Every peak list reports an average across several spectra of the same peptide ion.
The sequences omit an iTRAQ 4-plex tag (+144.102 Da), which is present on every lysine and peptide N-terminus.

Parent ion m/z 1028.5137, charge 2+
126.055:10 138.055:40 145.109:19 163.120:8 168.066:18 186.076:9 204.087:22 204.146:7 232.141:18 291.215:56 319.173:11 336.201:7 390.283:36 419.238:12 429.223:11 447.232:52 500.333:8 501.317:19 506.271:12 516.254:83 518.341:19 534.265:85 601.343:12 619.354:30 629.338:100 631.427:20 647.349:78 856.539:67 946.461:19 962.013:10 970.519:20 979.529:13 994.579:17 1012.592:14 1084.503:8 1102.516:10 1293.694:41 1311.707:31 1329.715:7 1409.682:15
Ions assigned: [(145.11, "intact tag"), (204.15, "a_1"), (232.14, "b_1"), (291.22, "y_1"), (319.17, "b_2"), (390.28, "y_2"), (419.24, "a_3"), (429.22, "b_3-H2O"), (447.23, "b_3"), (500.33, "y_3-H2O"), (501.32, "y_3-NH3"), (506.27, "a_4"), (516.25, "b_4-H2O"), (518.34, "y_3"), (534.27, "b_4"), (619.35, "a_5"), (629.34, "b_5-H2O"), (631.43, "y_4"), (647.35, "b_5"), (856.54, "y_6"), (946.46, "b_8"), (979.53, "parent-H3PO4++"), (1012.59, "y_8-H3PO4"), (1102.52, "b_10-H3PO4"), (1311.71, "y_11-H3PO4"), (1409.68, "y_11")]
Rank 1: SSQSLPSDSS[+79.9663]PQLQVK
ID confidence: 75%
Other contenders: SSQSLPSDS[+79.9663]SPQLQVK (20%)

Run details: Taxon: Mus musculus. Fragmentation by HCD.